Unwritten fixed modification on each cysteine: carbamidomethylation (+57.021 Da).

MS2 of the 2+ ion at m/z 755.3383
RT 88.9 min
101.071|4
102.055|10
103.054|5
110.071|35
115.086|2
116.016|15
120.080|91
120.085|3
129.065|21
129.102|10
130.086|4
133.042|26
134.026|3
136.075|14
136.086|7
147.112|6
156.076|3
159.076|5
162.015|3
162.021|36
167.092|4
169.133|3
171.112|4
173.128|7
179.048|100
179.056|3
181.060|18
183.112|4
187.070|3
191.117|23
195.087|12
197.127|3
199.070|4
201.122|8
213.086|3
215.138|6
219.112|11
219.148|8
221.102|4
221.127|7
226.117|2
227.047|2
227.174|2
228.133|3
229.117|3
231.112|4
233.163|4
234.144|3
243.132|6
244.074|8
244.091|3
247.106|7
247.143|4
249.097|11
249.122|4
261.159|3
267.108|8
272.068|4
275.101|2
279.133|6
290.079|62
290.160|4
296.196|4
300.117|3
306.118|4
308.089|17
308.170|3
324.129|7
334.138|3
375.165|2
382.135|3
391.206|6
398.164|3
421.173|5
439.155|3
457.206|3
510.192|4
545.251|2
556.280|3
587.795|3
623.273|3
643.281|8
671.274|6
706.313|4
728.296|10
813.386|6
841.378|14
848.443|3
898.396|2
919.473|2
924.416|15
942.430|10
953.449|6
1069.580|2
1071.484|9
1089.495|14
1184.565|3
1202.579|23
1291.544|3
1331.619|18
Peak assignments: 179.048 [y1], 308.089 [y2], 421.173 [y3], 1291.544 [y11], 219.112 [b2], 671.274 [b6], 728.296 [b7], 841.378 [b8], 942.430 [b9], 1089.495 [b10], 545.251 [b10++], 1202.579 [b11], 1331.619 [b12], 290.079 [y2-H2O], 924.416 [b9-H2O], 1071.484 [b10-H2O], 1184.565 [b11-H2O], 191.117 [a2], 643.281 [a6], 813.386 [a8], 159.076 [int. AD-CO], 167.092 [int. HG-CO], 171.112 [int. GL], 187.070 [int. AD], 195.087 [int. HG], 197.127 [int. LT-H2O], 215.138 [int. LT], 221.127 [int. TF-CO], 231.112 [int. TF-H2O], 233.163 [int. FL-CO], 243.132 [int. LE], 249.097 [int. EH-H2O], 249.122 [int. TF], 261.159 [int. FL], 267.108 [int. EH], 306.118 [int. EHG-H2O], 308.170 [int. HGL], 324.129 [int. EHG], 334.138 [int. FAD], 382.135 [int. DEH], 439.155 [int. DEHG], 102.055 [Imm-E], 110.071 [Imm-H], 120.080 [Imm-F], 133.042 [Imm-C(cam)]
Peptide matches:
* AFADEHGLTFLEC	99%
Elemental formula: C67H96N16O22S
Theoretical neutral mass: 1508.6606 Da
Precursor mass error: +1.0 ppm
Cleavages seen: 8 of 12
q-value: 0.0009
Protein: Ras-related protein Rab-14 (bma-rab-14, A0A0H5S331)
Measured neutral mass: 1508.662 Da
Termini: one end was not made by the enzyme

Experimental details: The biological material was derived from Brugia malayi. Conditions of this sample: material: microfilariae; time: microfilariae; treatment: PNGase F deglycosylation in 18O water; extract: total tryptic peptides (no enrichment). Protein cleavage by trypsin. Instrument = Q Exactive; fragmentation = HCD.